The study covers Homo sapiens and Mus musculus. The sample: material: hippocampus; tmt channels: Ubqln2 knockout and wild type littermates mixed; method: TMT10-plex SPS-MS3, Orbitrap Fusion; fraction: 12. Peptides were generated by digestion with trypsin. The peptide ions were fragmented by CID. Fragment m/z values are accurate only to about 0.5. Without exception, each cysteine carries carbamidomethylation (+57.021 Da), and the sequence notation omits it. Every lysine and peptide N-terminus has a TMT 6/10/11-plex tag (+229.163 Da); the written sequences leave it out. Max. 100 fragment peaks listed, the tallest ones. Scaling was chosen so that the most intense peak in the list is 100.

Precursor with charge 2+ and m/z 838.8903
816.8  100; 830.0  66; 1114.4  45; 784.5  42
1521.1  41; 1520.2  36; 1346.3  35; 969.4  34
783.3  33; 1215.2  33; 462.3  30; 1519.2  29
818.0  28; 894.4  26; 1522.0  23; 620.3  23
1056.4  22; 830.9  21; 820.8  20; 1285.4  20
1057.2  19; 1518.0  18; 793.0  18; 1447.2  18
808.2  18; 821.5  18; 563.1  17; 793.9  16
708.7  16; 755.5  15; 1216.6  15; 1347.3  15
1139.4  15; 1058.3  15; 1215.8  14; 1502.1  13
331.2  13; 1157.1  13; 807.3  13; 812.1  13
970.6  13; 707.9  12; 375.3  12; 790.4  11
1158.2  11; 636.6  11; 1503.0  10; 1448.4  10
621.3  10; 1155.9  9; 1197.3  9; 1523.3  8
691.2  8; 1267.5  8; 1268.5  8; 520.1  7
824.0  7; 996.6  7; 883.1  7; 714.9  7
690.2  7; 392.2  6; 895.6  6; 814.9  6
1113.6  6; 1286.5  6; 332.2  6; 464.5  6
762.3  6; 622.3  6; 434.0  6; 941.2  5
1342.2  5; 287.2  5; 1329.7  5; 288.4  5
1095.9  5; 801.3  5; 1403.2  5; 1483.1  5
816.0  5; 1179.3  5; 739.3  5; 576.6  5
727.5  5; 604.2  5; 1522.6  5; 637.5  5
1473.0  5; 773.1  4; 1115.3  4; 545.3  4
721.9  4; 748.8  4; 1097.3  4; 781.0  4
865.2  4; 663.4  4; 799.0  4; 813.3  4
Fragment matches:
mz,ion
331.2,b1
392.2,y3
462.3,b2
520.1,y4
545.3,b3-H2O
563.1,b3
604.2,y5-NH3
620.3,b4
690.2,y6-H2O
691.2,y6-NH3
783.3,b5
830.0,prec-H2O 2+
894.4,y7
895.6,y7 M+1
969.4,b6
1056.4,b7
1097.3,y9-NH3
1114.4,y9
1115.3,y9 M+1
1139.4,b8-H2O
1215.2,y10
1267.5,b9-H2O
1285.4,b9
1286.5,b9 M+1
1346.3,y11
1347.3,y11 M+1
Possible sequences: {"TMTGYWSTQGCR": "almost certain"}
Chemical formula: C68[13C]4H110N19[15N]O22S2